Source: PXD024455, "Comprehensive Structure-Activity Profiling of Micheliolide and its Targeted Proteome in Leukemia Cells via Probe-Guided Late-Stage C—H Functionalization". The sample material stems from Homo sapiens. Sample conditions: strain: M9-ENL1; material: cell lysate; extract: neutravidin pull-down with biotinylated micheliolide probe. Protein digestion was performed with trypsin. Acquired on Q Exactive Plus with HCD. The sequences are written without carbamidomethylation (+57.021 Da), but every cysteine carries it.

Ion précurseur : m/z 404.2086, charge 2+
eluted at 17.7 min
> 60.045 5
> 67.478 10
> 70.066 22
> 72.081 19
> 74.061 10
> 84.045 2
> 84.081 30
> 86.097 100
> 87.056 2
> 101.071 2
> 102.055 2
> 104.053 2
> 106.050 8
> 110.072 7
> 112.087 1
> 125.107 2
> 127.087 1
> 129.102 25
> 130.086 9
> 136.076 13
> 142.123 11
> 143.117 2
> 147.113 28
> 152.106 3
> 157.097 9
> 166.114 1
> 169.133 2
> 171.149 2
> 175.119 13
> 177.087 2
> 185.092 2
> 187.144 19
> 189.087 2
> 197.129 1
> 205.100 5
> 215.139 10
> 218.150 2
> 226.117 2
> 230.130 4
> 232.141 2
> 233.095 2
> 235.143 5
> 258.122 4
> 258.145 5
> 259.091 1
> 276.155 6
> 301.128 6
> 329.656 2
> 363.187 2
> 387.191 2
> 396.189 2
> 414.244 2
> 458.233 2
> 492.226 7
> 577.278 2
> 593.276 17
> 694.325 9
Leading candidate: LTTSEEK - 0.99
Monoisotopic mass: 806.4022 Da
Precursor error: +0.6 ppm
Explained intensity: 62%
Bonds covered: 5 of 6
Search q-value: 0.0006
Species: Homo sapiens
Neutral mass: 806.403 Da
Order not shown by the fragments: S4-E5
Explained peaks: imm S = 60.045, imm T = 74.061, imm E-H2O = 84.045, imm K-NH3 = 84.081, imm L/I = 86.097, imm E = 102.055, y1-H2O = 129.102, y1-NH3 = 130.086, y1 = 147.113, a2 = 187.144, internal TS = 189.087, b2-H2O = 197.129, b2 = 215.139, y2-H2O = 258.145, internal EE = 259.091, y2 = 276.155, y3-H2O = 387.191, y4 = 492.226, y5 = 593.276, y6 = 694.325